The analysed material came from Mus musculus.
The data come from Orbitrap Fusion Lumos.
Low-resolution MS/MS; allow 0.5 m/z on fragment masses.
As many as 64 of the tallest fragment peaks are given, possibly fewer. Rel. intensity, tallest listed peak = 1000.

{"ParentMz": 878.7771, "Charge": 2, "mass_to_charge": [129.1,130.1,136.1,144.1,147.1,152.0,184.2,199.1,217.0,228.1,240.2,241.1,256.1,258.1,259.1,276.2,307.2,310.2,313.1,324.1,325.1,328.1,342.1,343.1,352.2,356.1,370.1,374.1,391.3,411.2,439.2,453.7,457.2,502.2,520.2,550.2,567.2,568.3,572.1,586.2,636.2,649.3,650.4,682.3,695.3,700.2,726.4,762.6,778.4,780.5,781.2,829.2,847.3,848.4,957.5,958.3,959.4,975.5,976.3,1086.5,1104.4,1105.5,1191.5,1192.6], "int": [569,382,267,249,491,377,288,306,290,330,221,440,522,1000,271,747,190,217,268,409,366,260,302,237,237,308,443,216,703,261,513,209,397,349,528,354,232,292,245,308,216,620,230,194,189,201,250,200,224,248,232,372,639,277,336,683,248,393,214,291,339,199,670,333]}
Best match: GGGS[+79.9663]ESEQS[+79.9663]EEEDEK
Estimated confidence: more likely than not
Runners-up: GGGSES[+79.9663]EQS[+79.9663]EEEDEK - less likely
Positional isomers that this scan does not fully resolve.
Protein match: AP-3 complex subunit beta-2 (Ap3b2, Q9JME5)
Taxon: Mus musculus
Observed mass: 1755.540 Da
Annotated peaks (first sequence): y1-H2O (129.1), a3 (144.1), y1 (147.1), b4-H3PO4 (241.1), y2 (276.2), b5-H3PO4 (370.1), y3-NH3 (374.1), y3 (391.3), b6-H3PO4 (457.2), y4 (520.2), b7-H3PO4 (586.2), y5 (649.3), y5 isotope (650.4), y6 (778.4), y7-H3PO4 (847.3), y7-H3PO4 isotope (848.4), y8-H3PO4 (975.5), y8-H3PO4 isotope (976.3), y9-H3PO4 (1104.4), y9-H3PO4 isotope (1105.5), y10-H3PO4 (1191.5), y10-H3PO4 isotope (1192.6)